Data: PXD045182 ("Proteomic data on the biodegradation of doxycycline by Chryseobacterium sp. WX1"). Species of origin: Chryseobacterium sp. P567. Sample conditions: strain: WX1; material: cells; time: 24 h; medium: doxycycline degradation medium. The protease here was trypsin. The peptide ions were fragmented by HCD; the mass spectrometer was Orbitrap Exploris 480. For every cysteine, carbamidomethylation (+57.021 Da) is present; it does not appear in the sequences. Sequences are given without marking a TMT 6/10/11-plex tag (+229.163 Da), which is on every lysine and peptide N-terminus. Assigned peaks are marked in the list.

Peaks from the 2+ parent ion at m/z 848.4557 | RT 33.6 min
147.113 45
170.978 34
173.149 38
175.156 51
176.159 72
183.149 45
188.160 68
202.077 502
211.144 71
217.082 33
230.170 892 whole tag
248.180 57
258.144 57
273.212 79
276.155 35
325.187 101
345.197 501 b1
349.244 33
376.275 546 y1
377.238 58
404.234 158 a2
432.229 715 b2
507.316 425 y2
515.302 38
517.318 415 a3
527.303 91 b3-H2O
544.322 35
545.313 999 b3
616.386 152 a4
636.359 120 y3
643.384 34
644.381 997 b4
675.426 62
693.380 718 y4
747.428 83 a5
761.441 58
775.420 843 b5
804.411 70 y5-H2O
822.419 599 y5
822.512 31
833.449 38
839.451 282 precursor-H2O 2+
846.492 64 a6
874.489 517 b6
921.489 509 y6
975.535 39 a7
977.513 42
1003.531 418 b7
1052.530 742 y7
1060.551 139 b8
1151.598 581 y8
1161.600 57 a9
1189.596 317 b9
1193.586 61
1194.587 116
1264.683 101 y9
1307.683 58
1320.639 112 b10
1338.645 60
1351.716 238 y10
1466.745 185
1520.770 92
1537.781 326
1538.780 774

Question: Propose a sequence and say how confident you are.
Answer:
1) DSIVMVEGEMK | secure, 99%